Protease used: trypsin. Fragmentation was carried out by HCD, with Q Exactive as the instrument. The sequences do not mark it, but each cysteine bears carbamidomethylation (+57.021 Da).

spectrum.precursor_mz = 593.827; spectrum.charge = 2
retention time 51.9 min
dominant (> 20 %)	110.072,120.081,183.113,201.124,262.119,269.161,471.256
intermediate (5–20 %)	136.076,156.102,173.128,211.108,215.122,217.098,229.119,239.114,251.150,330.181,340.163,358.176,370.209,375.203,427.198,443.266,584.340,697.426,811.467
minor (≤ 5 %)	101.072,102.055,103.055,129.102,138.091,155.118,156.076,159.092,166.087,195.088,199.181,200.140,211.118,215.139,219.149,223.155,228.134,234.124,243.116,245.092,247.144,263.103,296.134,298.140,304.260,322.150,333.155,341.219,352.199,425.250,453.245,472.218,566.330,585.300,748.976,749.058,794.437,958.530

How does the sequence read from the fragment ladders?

Neutral mass 1185.639 Da (precursor m/z 593.827, 2+).

y series, read from the C-terminus, beginning at water plus a proton (19.018):
y2 269.161: +250.143 = a gap that fits H + L/I (order open)
y3 370.209: +101.048 = T
y4 471.256: +101.047 = T
y5 584.340: +113.084 = L/I
y6 697.426: +113.086 = L/I
y7 811.467: +114.041 = N
y8 958.530: +147.063 = F
Delta (MH+ - last y): 228.12 = a gap that fits D + L/I, or E + V (order open)

From these steps alone: [228.12]FNLLTT[250.143]. I and L are not distinguished.

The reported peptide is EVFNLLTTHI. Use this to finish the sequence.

228.12: EV, 228.111 by calculation
250.143: HI, 250.143 by calculation
Total: 1185.639 Da calculated, 1185.639 Da from the precursor.

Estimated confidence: confident, 99%
Matched peaks:
120.081 immonium F
201.124 a2
269.161 y2
262.119 internal FN
110.072 immonium H
471.256 y4
370.209 y3
584.340 y5
229.119 b2
239.114 internal TH
211.108 b2-H2O
375.203 internal FNL
697.426 y6
358.176 b3-H2O
340.163 internal TTH
811.467 y7
251.150 y2-H2O
228.134 internal NL
453.245 y4-H2O
566.330 y5-H2O
958.530 y8
234.124 internal FN-CO
200.140 internal NL-CO
322.150 internal TTH-H2O
472.218 b4-H2O
102.055 a1
585.300 b5-H2O
219.149 internal VF-CO
341.219 internal NLL
247.144 internal VF
215.139 internal LT
211.118 internal TH-CO
794.437 y7-NH3
352.199 y3-H2O